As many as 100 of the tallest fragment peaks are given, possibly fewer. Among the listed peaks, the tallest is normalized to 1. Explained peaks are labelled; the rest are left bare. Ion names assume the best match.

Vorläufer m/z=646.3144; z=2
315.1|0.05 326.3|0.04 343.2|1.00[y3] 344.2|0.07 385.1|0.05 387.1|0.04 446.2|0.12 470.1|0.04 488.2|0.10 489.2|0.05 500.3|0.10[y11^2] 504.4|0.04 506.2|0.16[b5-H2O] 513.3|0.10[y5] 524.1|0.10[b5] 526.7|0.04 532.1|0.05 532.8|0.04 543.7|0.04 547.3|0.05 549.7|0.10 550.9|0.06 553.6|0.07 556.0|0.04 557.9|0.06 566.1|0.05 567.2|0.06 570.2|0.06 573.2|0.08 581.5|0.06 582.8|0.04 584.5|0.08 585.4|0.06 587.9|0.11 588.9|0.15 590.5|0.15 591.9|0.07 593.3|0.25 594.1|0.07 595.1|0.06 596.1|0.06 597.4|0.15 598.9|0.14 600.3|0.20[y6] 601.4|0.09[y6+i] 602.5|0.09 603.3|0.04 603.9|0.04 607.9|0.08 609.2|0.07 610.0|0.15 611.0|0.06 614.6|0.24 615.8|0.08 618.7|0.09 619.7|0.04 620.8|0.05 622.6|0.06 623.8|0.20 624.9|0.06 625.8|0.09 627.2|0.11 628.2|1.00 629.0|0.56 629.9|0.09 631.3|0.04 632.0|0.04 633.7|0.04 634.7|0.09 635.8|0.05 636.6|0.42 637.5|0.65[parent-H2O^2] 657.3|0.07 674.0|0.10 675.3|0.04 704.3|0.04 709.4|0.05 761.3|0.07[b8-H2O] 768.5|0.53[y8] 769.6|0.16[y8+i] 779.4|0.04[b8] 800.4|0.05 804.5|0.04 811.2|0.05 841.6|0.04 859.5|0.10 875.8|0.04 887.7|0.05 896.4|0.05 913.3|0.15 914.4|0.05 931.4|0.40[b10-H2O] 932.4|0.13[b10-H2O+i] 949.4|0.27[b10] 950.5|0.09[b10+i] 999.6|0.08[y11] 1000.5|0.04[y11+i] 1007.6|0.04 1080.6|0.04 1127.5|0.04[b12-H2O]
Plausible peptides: {"EM(+31.99)SGSPASGIPVK": "strong, 85%"}
Formula: C53H90N14O21S; Monoisotopic mass: 1290.6126 Da; Error: +1.3 ppm; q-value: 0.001

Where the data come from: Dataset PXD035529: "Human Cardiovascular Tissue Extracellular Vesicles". The protease used was trypsin. Tandem mass spectra were obtained on Orbitrap Fusion Lumos by means of CID fragmentation. Fragment m/z values are accurate only to about 0.5.